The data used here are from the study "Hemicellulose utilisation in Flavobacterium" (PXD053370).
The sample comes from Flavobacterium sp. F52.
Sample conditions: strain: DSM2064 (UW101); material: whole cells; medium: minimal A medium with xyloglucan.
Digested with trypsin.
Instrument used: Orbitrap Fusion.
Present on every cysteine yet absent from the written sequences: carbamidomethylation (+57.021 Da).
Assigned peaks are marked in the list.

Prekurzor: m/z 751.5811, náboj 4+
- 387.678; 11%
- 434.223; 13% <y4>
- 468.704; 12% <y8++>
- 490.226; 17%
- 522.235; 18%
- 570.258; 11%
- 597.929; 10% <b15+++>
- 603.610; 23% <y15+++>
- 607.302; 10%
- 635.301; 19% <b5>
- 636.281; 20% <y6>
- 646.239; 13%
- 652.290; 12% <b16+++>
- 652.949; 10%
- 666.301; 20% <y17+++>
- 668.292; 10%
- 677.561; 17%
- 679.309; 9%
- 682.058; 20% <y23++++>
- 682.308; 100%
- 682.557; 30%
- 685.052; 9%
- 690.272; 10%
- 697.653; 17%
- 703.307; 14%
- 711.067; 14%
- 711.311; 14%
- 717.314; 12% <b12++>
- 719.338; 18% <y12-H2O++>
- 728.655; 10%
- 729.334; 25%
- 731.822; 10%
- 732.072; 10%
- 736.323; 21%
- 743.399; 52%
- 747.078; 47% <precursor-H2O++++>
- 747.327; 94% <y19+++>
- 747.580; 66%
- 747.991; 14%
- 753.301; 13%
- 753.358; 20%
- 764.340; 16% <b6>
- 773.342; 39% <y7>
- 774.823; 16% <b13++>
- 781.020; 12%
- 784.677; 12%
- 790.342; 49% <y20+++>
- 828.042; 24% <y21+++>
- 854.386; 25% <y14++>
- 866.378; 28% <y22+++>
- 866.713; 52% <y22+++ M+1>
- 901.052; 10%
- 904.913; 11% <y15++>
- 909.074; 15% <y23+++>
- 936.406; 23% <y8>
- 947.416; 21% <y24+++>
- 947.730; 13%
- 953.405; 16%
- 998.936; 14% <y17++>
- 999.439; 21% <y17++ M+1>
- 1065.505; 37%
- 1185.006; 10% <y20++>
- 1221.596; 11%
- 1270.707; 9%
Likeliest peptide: YDKDIEGWGMTHDDKYIYHSDGTEK
How sure: very high
Monoisotopic mass: 3002.3029 Da | Matched intensity: 50% | Backbone bonds with an ion: 17 of 24 | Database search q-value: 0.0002 | Observed mass: 3002.295 Da | Order not shown by the fragments: G7-W8, G9-M10, D14-K15, S20-D21, G22-K25